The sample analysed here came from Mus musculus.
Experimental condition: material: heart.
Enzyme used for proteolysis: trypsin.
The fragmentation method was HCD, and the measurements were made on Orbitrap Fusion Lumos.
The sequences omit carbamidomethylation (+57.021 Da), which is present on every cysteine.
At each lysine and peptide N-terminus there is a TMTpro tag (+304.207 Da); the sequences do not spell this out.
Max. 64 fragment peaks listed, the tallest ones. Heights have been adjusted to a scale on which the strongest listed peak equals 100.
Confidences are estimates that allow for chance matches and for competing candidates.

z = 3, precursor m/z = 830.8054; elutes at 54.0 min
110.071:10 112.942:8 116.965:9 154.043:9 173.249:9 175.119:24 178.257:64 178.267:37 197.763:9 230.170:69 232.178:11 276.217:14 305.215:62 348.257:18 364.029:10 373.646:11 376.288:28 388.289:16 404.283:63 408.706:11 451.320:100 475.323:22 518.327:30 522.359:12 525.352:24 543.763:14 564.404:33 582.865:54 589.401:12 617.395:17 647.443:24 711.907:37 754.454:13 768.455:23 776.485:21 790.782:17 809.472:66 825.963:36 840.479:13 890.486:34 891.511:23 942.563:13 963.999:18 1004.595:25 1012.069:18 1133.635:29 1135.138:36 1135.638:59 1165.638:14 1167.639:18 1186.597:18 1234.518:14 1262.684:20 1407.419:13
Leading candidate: VNVKN[Deamidated]EEIDEM[Oxidation]IK - 99%
Chemical formula: C90[13C]21H187N19[15N]6O35S; Theoretical neutral mass: 2489.3869 Da; Precursor mass error: +3.0 ppm; Explained intensity: 56%; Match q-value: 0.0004; Protein match: Myosin regulatory light chain 2, ventricular/cardiac muscle isoform (Myl2, P51667); Taxon: Mus musculus
Peak assignments:
110.071 10 unassigned
112.942 8 unassigned
116.965 9 unassigned
154.043 9 unassigned
173.249 9 unassigned
175.119 24 unassigned
178.257 64 unassigned
178.267 37 unassigned
197.763 9 unassigned
230.170 69 unassigned
232.178 11 unassigned
276.217 14 unassigned
305.215 62 intact tag
348.257 18 unassigned
364.029 10 unassigned
373.646 11 unassigned
376.288 28 a1
388.289 16 unassigned
404.283 63 b1
408.706 11 unassigned
451.320 100 y1
475.323 22 unassigned
518.327 30 b2
522.359 12 unassigned
525.352 24 b4++
543.763 14 unassigned
564.404 33 y2
582.865 54 b5++
589.401 12 a3
617.395 17 b3
647.443 24 y3-CH4SO
711.907 37 b7++
754.454 13 unassigned
768.455 23 b8++
776.485 21 y4-CH4SO
790.782 17 unassigned
809.472 66 parent-CH4SO+++
825.963 36 b9++
840.479 13 y4
890.486 34 b10++
891.511 23 y5-CH4SO
942.563 13 unassigned
963.999 18 b11++
1004.595 25 y6-CH4SO
1012.069 18 unassigned
1133.635 29 y7-CH4SO
1135.138 36 unassigned
1135.638 59 unassigned
1165.638 14 unassigned
1167.639 18 unassigned
1186.597 18 unassigned
1234.518 14 unassigned
1262.684 20 y8-CH4SO
1407.419 13 unassigned